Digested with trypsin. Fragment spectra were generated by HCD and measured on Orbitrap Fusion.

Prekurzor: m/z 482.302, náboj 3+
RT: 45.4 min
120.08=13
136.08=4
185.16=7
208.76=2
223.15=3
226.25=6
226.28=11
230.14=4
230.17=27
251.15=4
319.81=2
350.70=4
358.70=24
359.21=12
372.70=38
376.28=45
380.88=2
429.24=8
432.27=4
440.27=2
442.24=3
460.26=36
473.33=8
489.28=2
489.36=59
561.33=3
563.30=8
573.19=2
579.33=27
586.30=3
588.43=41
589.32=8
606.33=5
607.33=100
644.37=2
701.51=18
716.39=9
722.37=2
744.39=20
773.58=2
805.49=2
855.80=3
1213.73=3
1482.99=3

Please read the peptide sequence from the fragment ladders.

The 3+ precursor at m/z 482.302 corresponds to a neutral mass of 1443.884 Da.

y series (read from the C-terminus; start 19.018, water plus a proton):
y1 376.28: +357.26 = K(+229.16)
y2 489.36: +113.08 = L/I
y3 588.43: +99.07 = V
y4 701.51: +113.08 = L/I
From the last y ion to the whole peptide (MH+): 743.38 = an open gap

b ions in order from the N-terminus, measured from a proton (1.007):
b1 359.21: +358.20 = E with the terminal +229.16
b2 460.26: +101.05 = T
b3 607.33: +147.07 = F
b4 744.39: +137.06 = H

The peptide that matches is (tmt)-ETFHLVLK(tmt), with a calculated mass of 1443.886 Da. The mass differences alone cannot distinguish L from I.

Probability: 99%
Ion assignments:
m/z 120.08: F immonium
m/z 223.15: HL-CO internal
m/z 230.17: tag ion
m/z 251.15: HL internal
m/z 359.21: b(1)
m/z 372.70: b(4)++
m/z 376.28: y(1)
m/z 429.24: b(5)++
m/z 432.27: a(2)
m/z 442.24: b(2)-H2O
m/z 460.26: b(2)
m/z 489.36: y(2)
m/z 579.33: a(3)
m/z 588.43: y(3)
m/z 589.32: b(3)-H2O
m/z 607.33: b(3)
m/z 701.51: y(4)
m/z 716.39: a(4)
m/z 744.39: b(4)